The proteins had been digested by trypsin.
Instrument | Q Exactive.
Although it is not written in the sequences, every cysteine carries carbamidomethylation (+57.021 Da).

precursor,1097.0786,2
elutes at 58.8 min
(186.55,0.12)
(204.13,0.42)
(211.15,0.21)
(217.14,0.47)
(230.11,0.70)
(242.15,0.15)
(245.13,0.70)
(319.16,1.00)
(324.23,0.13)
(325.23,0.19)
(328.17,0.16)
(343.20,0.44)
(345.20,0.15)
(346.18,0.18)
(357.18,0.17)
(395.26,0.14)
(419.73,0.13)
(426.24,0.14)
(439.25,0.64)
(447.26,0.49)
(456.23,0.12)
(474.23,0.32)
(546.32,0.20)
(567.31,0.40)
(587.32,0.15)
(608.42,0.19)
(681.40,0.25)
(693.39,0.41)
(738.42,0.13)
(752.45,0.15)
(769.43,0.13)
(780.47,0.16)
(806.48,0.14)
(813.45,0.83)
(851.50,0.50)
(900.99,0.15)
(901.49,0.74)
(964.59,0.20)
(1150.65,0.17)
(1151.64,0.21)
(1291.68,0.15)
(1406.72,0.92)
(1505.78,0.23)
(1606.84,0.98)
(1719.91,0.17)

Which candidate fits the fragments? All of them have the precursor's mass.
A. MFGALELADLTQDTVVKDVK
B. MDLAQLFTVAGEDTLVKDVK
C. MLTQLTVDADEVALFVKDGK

C

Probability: 0.99
Marked peaks:
204.13	y2 +GK
319.16	y3 +D
447.26	y4 +K
546.32	y5 +V
693.39	y6 +F
806.48	y7 +L
1291.68	y12
1406.72	y13 +D
1505.78	y14 +V
1606.84	y15 +T
1719.91	y16 +L
245.13	b2 +ML
346.18	b3 +T
474.23	b4 +Q
587.32	b5 +L
328.17	b3-H2O
456.23	b4-H2O
769.43	b7-H2O
217.14	a2
230.11	int. TQ
242.15	int. QL
343.20	int. LTQ